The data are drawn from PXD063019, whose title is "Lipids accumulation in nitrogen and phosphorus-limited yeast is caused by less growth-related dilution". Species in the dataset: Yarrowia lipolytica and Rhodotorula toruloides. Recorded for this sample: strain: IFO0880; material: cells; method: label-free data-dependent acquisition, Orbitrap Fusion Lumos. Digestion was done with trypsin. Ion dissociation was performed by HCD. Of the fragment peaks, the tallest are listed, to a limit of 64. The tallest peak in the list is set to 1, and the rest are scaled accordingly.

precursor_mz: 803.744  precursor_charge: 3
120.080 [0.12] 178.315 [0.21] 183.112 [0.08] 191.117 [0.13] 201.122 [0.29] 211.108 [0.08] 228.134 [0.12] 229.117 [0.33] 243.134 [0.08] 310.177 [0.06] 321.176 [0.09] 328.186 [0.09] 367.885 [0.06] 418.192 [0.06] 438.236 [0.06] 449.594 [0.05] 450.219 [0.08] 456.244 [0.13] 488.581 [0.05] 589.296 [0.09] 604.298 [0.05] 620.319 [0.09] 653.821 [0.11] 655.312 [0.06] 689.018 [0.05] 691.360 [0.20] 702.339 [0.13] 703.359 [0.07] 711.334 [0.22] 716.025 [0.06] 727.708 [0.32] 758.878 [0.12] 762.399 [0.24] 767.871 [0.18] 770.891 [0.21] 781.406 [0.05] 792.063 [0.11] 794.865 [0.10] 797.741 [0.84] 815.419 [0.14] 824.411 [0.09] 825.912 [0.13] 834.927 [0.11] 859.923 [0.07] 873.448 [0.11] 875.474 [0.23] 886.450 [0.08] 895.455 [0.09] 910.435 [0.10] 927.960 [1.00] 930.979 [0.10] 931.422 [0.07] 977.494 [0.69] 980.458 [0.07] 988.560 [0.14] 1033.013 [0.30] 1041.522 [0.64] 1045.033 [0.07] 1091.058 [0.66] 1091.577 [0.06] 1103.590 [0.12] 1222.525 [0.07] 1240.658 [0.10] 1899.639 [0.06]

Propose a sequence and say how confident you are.
* EVVQVWQHYHDLLAAAVESSK	99%

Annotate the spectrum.
| m/z | ion |
|---|---|
| 321.176 | y3 +SSK |
| 450.219 | y4 +E |
| 620.319 | y6 +AV |
| 691.360 | y7 +A |
| 762.399 | y8 +A |
| 875.474 | y9 +L |
| 988.560 | y10 +L |
| 1103.590 | y11 +D |
| 1240.658 | y12 +H |
| 770.891 | y14²⁺ +HY |
| 834.927 | y15²⁺ +Q |
| 927.960 | y16²⁺ +W |
| 977.494 | y17²⁺ +V |
| 1041.522 | y18²⁺ +Q |
| 1091.058 | y19²⁺ +V |
| 727.708 | y19³⁺ |
| 229.117 | b2 +EV |
| 328.186 | b3 +V |
| 456.244 | b4 +Q |
| 653.821 | b10²⁺ |
| 711.334 | b11²⁺ +D |
| 767.871 | b12²⁺ +L |
| 824.411 | b13²⁺ +L |
| 859.923 | b14²⁺ +A |
| 895.455 | b15²⁺ +A |
| 930.979 | b16²⁺ +A |
| 1045.033 | b18²⁺ +VE |
| 825.912 | y15-H2O²⁺ |
| 1033.013 | y18-NH3²⁺ |
| 211.108 | b2-H2O |
| 310.177 | b3-H2O |
| 438.236 | b4-H2O |
| 702.339 | b11-H2O²⁺ |
| 758.878 | b12-H2O²⁺ |
| 815.419 | b13-H2O²⁺ |
| 886.450 | b15-H2O²⁺ |
| 201.122 | a2 |
| 797.741 | precursor-H2O³⁺ |
| 228.134 | int VQ |